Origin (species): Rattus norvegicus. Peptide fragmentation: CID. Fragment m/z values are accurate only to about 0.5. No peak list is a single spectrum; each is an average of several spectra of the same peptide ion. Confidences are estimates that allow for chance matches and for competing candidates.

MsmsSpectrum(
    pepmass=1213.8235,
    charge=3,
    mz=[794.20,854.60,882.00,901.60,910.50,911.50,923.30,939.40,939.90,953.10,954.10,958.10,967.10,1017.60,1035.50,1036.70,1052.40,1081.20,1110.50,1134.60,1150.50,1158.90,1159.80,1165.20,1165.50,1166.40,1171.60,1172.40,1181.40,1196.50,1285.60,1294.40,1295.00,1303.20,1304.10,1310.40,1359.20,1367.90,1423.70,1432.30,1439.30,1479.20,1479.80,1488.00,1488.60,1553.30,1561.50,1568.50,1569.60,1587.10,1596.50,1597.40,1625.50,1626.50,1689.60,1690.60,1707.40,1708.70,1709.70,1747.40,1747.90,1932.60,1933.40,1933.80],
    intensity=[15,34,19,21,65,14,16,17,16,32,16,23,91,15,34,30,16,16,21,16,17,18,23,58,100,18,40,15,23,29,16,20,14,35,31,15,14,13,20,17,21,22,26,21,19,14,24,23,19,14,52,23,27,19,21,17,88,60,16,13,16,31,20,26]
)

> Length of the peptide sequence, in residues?
The peptide is 31 residues long.

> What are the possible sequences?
{"Q(pyro)EAHSEEEEEEEEGHGLPMSLEDEEEEEKDK": 0.99}

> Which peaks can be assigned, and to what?
- b7+, 794.20
- y14++, 854.60
- b15++, 882.00
- b16++, 910.50
- b8+, 923.30
- y16++, 939.40
- b17++, 967.10
- y8+, 1035.50
- b9+, 1052.40
- b19++, 1081.20
- y9+, 1150.50
- y20++, 1165.50
- b10+, 1181.40
- y22-H2O++, 1285.60
- b23++, 1303.20
- b11+, 1310.40
- y23++, 1359.20
- b24++, 1367.90
- b25++, 1432.30
- b12+, 1439.30
- b27++, 1561.50
- b13+, 1568.50
- b13+ isotope, 1569.60
- y27++, 1596.50
- b14+ or b28++, 1625.50
- b29++ or y14-H2O+, 1689.60
- y14+, 1707.40
- b30++, 1747.40
- b17+, 1932.60
- b17+ isotope, 1933.40

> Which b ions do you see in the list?
b7, b8, b9, b10, b11, b12, b13, b15, b16, b17, b19, b23, b24, b25, b27 and b30.

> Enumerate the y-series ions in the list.
y8, y9, y14, y16, y20, y23 and y27.